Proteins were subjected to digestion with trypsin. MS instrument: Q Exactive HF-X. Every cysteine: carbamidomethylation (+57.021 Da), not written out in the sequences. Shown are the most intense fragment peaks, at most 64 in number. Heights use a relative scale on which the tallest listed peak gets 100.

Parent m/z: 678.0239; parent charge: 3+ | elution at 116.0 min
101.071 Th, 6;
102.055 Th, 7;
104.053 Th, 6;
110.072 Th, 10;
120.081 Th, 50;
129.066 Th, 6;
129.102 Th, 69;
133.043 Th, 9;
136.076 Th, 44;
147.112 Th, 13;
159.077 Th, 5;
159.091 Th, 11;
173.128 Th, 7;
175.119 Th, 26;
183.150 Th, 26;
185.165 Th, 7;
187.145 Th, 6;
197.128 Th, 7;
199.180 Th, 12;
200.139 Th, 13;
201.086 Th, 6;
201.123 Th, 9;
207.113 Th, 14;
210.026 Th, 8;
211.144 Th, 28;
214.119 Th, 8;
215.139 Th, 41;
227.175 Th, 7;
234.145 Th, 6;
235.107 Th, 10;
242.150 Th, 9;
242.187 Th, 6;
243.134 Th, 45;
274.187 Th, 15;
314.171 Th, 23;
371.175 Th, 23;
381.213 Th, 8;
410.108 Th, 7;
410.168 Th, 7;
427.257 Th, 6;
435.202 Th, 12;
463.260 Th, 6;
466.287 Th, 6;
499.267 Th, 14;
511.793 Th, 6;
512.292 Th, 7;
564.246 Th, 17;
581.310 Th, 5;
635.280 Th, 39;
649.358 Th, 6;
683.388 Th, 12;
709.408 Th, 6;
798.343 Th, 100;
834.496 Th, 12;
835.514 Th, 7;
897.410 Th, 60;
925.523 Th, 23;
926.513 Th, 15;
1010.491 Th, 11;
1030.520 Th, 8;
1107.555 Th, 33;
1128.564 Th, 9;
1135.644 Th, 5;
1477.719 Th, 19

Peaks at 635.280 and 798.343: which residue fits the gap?
Delta = 163.063; match: tyrosine (Y) (residue mass 163.063).

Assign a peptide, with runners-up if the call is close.
IEALKPLCPLVYAEMER
Certainty: near certain
Alternative assignments: none

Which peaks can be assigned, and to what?
102.06	E immonium
104.05	M immonium
133.04	C(cam) immonium
136.08	Y immonium
175.12	y1
183.15	internal-PL-CO
201.09	internal-EA
207.11	internal-YA-CO
211.14	internal-PL
215.14	a2
235.11	internal-YA
242.19	internal-LK
243.13	b2
314.17	b3
371.18	internal-PLC
427.26	b4
435.20	y3
463.26	b8²⁺
499.27	internal-KPLC
511.79	b9²⁺
512.29	b9²⁺ M+1
564.25	y4
581.31	internal-PLCPL
635.28	y5
798.34	y6
897.41	y7
925.52	b8
1010.49	y8
1107.56	y9
1135.64	b10
1477.72	y12

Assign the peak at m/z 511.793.
The identity of the m/z 511.793 peak is b9²⁺: the first 9 residues (IEALKPLCP), charge 2+.